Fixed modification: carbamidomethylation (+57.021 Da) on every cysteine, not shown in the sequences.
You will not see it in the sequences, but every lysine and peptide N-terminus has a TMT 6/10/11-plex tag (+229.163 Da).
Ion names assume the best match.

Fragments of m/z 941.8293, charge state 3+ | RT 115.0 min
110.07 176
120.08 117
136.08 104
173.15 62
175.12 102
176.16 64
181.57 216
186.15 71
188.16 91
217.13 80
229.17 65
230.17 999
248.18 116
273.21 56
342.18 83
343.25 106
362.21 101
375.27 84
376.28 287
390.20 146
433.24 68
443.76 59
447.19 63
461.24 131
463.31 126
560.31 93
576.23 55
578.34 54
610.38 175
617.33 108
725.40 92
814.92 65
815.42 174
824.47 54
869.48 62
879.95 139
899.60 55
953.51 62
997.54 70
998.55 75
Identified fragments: 120.08: immonium F | 230.17: tag ion | 362.21: a1 | 376.28: y1 | 390.20: b1 | 433.24: a2 | 443.76: b6²⁺ | 447.19: int(PFSD) | 461.24: b2 | 463.31: y2 | 560.31: b3 | 576.23: int(PFSDE) | 610.38: y3 | 617.33: b4 | 725.40: y4 | 814.92: b13²⁺ | 824.47: y5 | 869.48: b6-NH3 | 953.51: y6 | 997.54: b7-NH3 | 998.55: b7-NH3 isotope
Suggested sequence: CAVGLRQPAPFSDEIEVDFSK
Conf.: secure
Chemical formula: C120[13C]8H201N29[15N]2O38S
Precursor mass error: -0.6 ppm
Cleavages seen: 12 of 20

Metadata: In terms of species, the sample is from Mus musculus. Sample details: strain: C57BL/6J background; material: hippocampus; time: postnatal day 20; extract: total proteome (phospho-enrichment flow-through), high-pH reversed-phase fraction; tmt mix: 5 control and 5 Ndr1/2 double knockout hippocampi; fraction: high-pH fraction 4. Enzymatic digestion was performed using trypsin. Mass spectrometer: Orbitrap Eclipse. Fragmentation method: HCD.